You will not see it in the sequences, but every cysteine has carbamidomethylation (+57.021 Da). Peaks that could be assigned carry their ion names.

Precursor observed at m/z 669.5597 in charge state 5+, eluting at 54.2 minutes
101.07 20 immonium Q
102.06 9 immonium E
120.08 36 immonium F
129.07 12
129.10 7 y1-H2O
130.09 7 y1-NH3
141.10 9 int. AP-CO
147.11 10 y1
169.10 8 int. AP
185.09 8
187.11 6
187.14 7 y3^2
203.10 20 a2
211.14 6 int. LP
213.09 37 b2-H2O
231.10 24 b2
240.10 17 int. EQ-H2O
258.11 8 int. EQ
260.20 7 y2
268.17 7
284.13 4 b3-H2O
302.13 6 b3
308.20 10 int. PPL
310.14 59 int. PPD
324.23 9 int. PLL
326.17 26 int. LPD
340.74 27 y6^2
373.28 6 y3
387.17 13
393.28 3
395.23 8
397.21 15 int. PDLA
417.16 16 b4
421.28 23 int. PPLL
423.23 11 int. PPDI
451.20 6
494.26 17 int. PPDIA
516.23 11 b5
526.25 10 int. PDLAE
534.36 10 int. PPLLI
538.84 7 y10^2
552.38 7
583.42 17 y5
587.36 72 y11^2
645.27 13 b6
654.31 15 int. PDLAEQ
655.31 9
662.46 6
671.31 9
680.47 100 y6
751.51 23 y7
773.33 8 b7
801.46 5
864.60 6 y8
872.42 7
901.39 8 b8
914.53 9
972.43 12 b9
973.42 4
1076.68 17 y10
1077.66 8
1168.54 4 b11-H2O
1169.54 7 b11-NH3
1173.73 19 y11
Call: TEADVEQQALTLPDLAEQFAPPDIAPPLLIK
Conf.: 0.99
Formula: C152H243N35O49
Error: +0.7 ppm
Explained intensity: 87%
Bond coverage: 17 of 30
From protein: Phosphatidylinositol 3-kinase regulatory subunit alpha (PIK3R1, P27986)

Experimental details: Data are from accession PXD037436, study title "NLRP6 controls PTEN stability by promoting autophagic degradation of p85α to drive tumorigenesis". Source organism: Homo sapiens. Sample conditions: treatment: Flag-p85α plasmid transfection; extract: anti-Flag immunoprecipitation, SDS-PAGE in-gel digest. Digestion protease: trypsin. How were the spectra acquired? On Q Exactive, using HCD.